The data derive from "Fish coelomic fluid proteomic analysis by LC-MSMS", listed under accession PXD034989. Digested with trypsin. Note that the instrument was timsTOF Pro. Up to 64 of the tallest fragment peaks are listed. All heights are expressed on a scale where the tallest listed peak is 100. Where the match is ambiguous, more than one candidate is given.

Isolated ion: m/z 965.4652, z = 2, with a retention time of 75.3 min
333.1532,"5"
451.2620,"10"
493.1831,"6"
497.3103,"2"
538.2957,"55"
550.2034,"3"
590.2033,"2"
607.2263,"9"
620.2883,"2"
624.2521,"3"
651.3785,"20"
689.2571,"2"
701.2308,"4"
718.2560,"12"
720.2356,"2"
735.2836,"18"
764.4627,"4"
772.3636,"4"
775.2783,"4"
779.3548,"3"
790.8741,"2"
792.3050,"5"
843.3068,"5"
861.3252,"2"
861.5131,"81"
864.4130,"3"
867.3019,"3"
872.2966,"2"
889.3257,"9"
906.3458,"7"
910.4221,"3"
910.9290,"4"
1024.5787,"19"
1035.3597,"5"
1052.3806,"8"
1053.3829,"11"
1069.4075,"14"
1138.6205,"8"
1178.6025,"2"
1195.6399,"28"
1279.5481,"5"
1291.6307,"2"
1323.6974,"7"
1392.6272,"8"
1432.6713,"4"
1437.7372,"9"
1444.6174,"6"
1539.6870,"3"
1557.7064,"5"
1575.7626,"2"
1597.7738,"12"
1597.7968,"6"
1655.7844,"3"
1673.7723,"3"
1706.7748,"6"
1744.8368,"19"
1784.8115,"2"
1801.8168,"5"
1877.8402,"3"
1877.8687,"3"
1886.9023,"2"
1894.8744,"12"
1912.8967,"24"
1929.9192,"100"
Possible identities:
1. GQFC[+57.0215]NQGNYPLISYLR (very strong)
Chemical formula: C86H128N24O25S
Bonds covered: 12 of 15
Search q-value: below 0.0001
Protein match: chitinase (LOC116043514, A0A8D0AGS5)
Precursor neutral mass: 1928.916 Da
Stretches of unproven order: G1-Q2, Y14-R16
Marked peaks:
ion	m/z
y3	451.2620
y4	538.2957
y5	651.3785
y6	764.4627
y7	861.5131
y8	1024.5787
y9	1138.6205
y10	1195.6399
y11	1323.6974
y12	1437.7372
y13	1597.7738
y14	1744.8368
b3	333.1532
b4	493.1831
b5	607.2263
b6	735.2836
b7	792.3050
b8	906.3458
b9	1069.4075
b11	1279.5481
b12	1392.6272
y10-NH3	1178.6025
y13-NH3^2	790.8741
y14-NH3^2	864.4130
b5-NH3	590.2033
b6-NH3	718.2560
b7-NH3	775.2783
b8-NH3	889.3257
b9-NH3	1052.3806
precursor	1929.9192
internal-QFC[+57.0215]N	550.2034